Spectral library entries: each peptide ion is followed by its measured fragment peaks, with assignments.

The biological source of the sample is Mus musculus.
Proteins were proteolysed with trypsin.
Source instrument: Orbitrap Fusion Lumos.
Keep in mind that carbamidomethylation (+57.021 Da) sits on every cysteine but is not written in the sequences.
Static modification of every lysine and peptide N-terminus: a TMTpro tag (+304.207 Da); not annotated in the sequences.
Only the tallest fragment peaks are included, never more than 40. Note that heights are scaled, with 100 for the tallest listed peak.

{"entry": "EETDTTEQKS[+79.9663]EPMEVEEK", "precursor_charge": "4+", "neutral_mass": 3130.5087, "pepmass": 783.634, "mz_array": [152.056, 181.588, 183.112, 201.105, 201.123, 213.087, 229.100, 230.170, 305.214, 358.143, 388.288, 434.257, 451.320, 548.373, 562.351, 563.300, 580.362, 631.373, 664.347, 691.395, 709.404, 779.374, 808.473, 880.420, 937.516, 945.449, 963.459, 981.471, 1092.504, 1110.511, 1670.873, 1713.810, 1739.895, 1840.942, 1867.933, 1868.935, 1965.991, 2098.028, 2153.179, 2251.152], "intensity_array": [9, 8, 7, 15, 9, 7, 10, 22, 26, 26, 25, 10, 80, 16, 18, 16, 64, 7, 9, 14, 64, 34, 31, 19, 15, 22, 27, 12, 7, 22, 18, 9, 24, 23, 12, 100, 17, 12, 9, 17], "ann": ["", "", "", "int PM-CO", "", "", "int PM", "", "whole tag", "int EPM", "", "b1", "y1", "", "y2-H2O", "b2", "y2", "", "b3", "y3-H2O", "y3", "b4", "y4", "b5", "y5", "", "b6-H2O", "b6", "b7-H2O", "b7", "b9", "", "b10-H3PO4", "", "", "b11-H3PO4", "b12-H3PO4", "", "", ""]}
How sure: confident

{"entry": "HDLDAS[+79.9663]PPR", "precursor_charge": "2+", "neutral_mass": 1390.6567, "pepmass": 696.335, "mz_array": [112.050, 136.062, 152.057, 174.038, 175.119, 216.088, 230.170, 274.187, 305.214, 312.049, 323.225, 330.060, 369.224, 388.288, 451.320, 458.236, 473.285, 509.283, 538.352, 552.289, 557.300, 577.292, 598.305, 598.346, 607.352, 647.294, 647.346, 656.350, 658.002, 658.314, 737.394, 785.410, 925.467, 1138.564, 1558.707, 1715.833, 1733.841, 1814.878, 1831.891, 1859.885], "intensity_array": [34, 70, 86, 8, 38, 11, 19, 94, 17, 26, 9, 10, 20, 10, 20, 10, 10, 25, 10, 9, 8, 23, 26, 15, 9, 13, 100, 9, 8, 13, 8, 14, 15, 59, 31, 50, 12, 31, 100, 10], "ann": ["", "", "", "", "y1", "", "", "", "whole tag", "", "", "", "y3", "", "", "", "", "y5-H3PO4", "", "", "b2", "", "", "", "", "", "precursor-H3PO4^2", "", "", "", "y7-H3PO4", "b4", "b6-H3PO4", "", "", "", "", "", "", ""]}
How sure: confident